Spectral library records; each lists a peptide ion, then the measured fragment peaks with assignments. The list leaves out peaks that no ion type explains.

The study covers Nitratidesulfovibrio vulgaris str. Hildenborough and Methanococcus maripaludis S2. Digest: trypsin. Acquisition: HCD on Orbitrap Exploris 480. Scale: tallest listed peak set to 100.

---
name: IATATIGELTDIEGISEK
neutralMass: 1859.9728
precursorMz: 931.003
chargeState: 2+
mass_to_charge: [129.103, 147.113, 157.135, 173.093, 185.129, 256.130, 268.167, 274.140, 286.177, 300.158, 339.204, 345.178, 357.215, 363.189, 413.242, 430.269, 440.252, 458.263, 533.296, 553.337, 571.350, 644.329, 662.338, 739.405, 757.414, 775.423, 829.927, 890.453, 921.991, 991.500, 1086.566, 1104.585, 1233.626, 1272.643, 1290.649, 1403.732, 1504.782, 1575.818]
ab: [7, 4, 5, 7, 12, 8, 14, 5, 11, 3, 10, 5, 5, 20, 3, 4, 32, 12, 20, 14, 3, 3, 13, 6, 3, 13, 3, 13, 5, 29, 3, 23, 16, 6, 100, 28, 19, 4]
ann: ["y1-H2O+", "y1+", "a2+", "internal-AT", "b2+", "internal-TAT-H2O", "b3-H2O+", "internal-TAT", "b3+", "internal-IGE", "b4-H2O+", "y3-H2O+", "b4+", "y3+", "internal-IGEL", "a5+", "b5-H2O+", "b5+", "y5+", "b6-H2O+", "b6+", "y6-H2O+", "y6+", "b8-H2O+", "b8+", "y7+", "y16-H2O++", "y8+", "prec-H2O++", "y9+", "b11+", "y10+", "y11+", "y12-H2O+", "y12+", "y13+", "y14+", "y15+"]
Est. probability: 99%

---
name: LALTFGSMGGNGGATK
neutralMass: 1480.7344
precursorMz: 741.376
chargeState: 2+
mass_to_charge: [104.051, 120.081, 129.102, 147.114, 157.134, 185.129, 187.144, 197.129, 215.140, 221.129, 248.161, 249.124, 268.166, 286.176, 292.130, 298.213, 306.146, 319.198, 344.199, 362.210, 371.268, 376.222, 381.250, 399.261, 415.236, 433.243, 528.322, 542.250, 547.284, 583.766, 592.775, 604.306, 640.313, 661.328, 675.831, 732.369, 792.370, 879.401, 918.413, 919.397, 936.424, 1065.476, 1083.491, 1166.526, 1184.540, 1297.620, 1368.672]
ab: [4, 10, 6, 4, 17, 49, 5, 6, 14, 11, 6, 6, 7, 8, 2, 14, 2, 3, 7, 4, 3, 5, 14, 15, 12, 15, 5, 5, 5, 4, 4, 12, 4, 47, 3, 5, 26, 30, 9, 8, 100, 6, 69, 5, 50, 9, 4]
ann: ["imm M", "imm F", "y1-H2O+", "y1+", "a2+", "b2+", "internal-LT-CO", "internal-LT-H2O", "internal-LT", "internal-TF-CO", "y2+", "internal-TF", "internal-ALT-H2O", "internal-ALT", "internal-FGS", "b3+", "internal-TFG", "y3+", "internal-LTF-H2O", "internal-LTF", "a4+", "y4+", "b4-H2O+", "b4+", "y5-H2O+", "y5+", "b5-H2O+", "y12++", "y6+", "y13-H2O++", "y13++", "y7+", "y14-H2O++", "y8+", "y15-H2O++", "prec-H2O++", "y9+", "y10+", "y11-H2O+", "y11-NH3+", "y11+", "y12-H2O+", "y12+", "y13-H2O+", "y13+", "y14+", "y15+"]
Est. probability: 99%

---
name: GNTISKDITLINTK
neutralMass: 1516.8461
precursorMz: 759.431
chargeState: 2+
mass_to_charge: [129.103, 147.113, 172.073, 187.145, 215.139, 216.098, 216.136, 230.151, 245.125, 248.161, 255.109, 273.120, 345.176, 358.210, 362.204, 368.195, 386.204, 443.248, 455.228, 458.261, 473.237, 475.287, 513.282, 522.289, 566.836, 571.346, 588.375, 623.374, 664.898, 673.900, 689.422, 716.357, 730.923, 750.427, 802.508, 829.447, 899.522, 912.486, 917.531, 930.497, 1025.573, 1026.562, 1043.575, 1045.625, 1114.655, 1115.635, 1132.658, 1138.651, 1139.629, 1156.649, 1245.739, 1270.708]
ab: [17, 14, 11, 6, 7, 5, 9, 5, 6, 30, 34, 70, 15, 8, 57, 21, 9, 8, 5, 6, 6, 27, 6, 5, 15, 5, 15, 10, 5, 21, 25, 17, 5, 35, 18, 13, 5, 5, 48, 15, 12, 5, 24, 27, 11, 10, 100, 5, 7, 17, 14, 8]
ann: ["y1-H2O+", "y1+", "b2+", "internal-TI-CO", "internal-TI", "internal-NT", "internal-SK", "y2-H2O+", "a3+", "y2+", "b3-H2O+", "b3+", "y3-NH3+", "a4+", "y3+", "b4-H2O+", "b4+", "internal-DITL", "b5-H2O+", "y4-NH3+", "b5+", "y4+", "b10-H2O++", "b10++", "y10++", "y5-NH3+", "y5+", "y11++", "y12-H2O++", "y12++", "y6+", "b7+", "y13++", "prec-H2O++", "y7+", "b8+", "y8-H2O+", "b9-H2O+", "y8+", "b9+", "b10-H2O+", "b10-NH3+", "b10+", "y9+", "y10-H2O+", "y10-NH3+", "y10+", "b11-H2O+", "b11-NH3+", "b11+", "y11+", "b12+"]
Est. probability: 99%

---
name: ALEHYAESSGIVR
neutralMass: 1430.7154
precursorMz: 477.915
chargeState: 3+
mass_to_charge: [102.055, 110.072, 136.076, 157.134, 175.120, 185.129, 249.099, 257.162, 267.110, 274.188, 372.168, 380.195, 387.273, 430.175, 444.295, 451.235, 501.209, 531.328, 559.787, 586.305, 614.295, 618.359, 685.334, 747.404, 814.373, 818.444, 883.397, 963.491, 981.507]
ab: [16, 20, 19, 100, 20, 29, 11, 8, 17, 25, 5, 6, 16, 10, 66, 9, 10, 48, 9, 11, 19, 46, 24, 12, 17, 13, 14, 6, 12]
ann: ["imm E", "imm H", "imm Y", "a2+", "y1+", "b2+", "internal-EH-H2O", "y2-NH3+", "internal-EH", "y2+", "internal-HYA", "internal-LEH", "y3+", "internal-EHY", "y4+", "b4+", "internal-EHYA", "y5+", "y10++", "a5+", "b5+", "y6+", "b6+", "y7+", "b7+", "y8+", "b8-H2O+", "y9-H2O+", "y9+"]
Est. probability: 99%